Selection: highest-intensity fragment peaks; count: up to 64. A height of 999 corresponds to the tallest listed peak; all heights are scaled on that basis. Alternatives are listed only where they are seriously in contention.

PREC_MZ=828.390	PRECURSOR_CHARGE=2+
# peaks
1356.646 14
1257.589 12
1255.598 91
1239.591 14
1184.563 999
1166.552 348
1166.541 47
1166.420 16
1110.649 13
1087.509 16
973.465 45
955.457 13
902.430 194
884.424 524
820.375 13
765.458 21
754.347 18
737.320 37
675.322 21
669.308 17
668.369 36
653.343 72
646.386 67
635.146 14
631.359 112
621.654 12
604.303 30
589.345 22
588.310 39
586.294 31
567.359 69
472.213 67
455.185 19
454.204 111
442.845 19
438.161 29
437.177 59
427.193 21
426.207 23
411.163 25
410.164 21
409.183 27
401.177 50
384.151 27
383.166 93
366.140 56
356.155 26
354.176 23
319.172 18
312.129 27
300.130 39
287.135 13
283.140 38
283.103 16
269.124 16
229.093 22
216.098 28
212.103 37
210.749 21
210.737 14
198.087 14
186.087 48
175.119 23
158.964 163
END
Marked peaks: 175.119 = y1 +R; 319.172 = y3 +GS; 604.303 = y6 +P[+15.9949]AT; 902.430 = y9 +PSN; 973.465 = y10 +A; 1087.509 = y11 +N; 1184.563 = y12 +P; 1255.598 = y13 +A; 1356.646 = y14 +T; 186.087 = b2 +AN; 300.130 = b3 +N; 401.177 = b4 +T; 472.213 = b5 +A; 754.347 = b8 +PNA; 586.294 = y6-H2O; 884.424 = y9-H2O; 955.457 = y10-H2O; 1166.552 = y12-H2O; 283.103 = b3-NH3; 383.166 = b4-H2O; 384.151 = b4-NH3; 454.204 = b5-H2O; 455.185 = b5-NH3; 737.320 = b8-NH3; 198.087 = internal NT-H2O; 212.103 = internal PN; 216.098 = internal NT; 229.093 = internal NN; 269.124 = internal NTA-H2O; 283.140 = internal APN; 287.135 = internal NTA; 354.176 = internal APNA
Best candidate: ANNTAPNAPSNP[+15.9949]ATGSR
Confidence in the match: 0.60
Also possible: ANNTAPNAP[+15.9949]SNPATGSR [0.10]
The peaks do not settle the modification site.
Precursor neutral mass: 1654.765 Da

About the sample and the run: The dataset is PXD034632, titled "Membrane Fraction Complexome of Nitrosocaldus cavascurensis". In terms of species, the sample is from Candidatus Nitrosocaldus cavascurensis. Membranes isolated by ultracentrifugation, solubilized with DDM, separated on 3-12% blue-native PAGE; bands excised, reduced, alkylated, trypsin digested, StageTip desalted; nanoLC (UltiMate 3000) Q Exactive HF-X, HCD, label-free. Conditions of this sample: material: cell membrane fraction; medium: freshwater medium with 1 mM ammonium chloride and 1 mM pyruvate; setting: bioreactor batch culture at 68 °C, pH 7.0; extract: n-dodecyl-beta-D-maltoside solubilized membrane proteins, blue-native PAGE gel bands. Proteolysis: trypsin. The software merged each recognised isotope cluster into one peak at charge 1.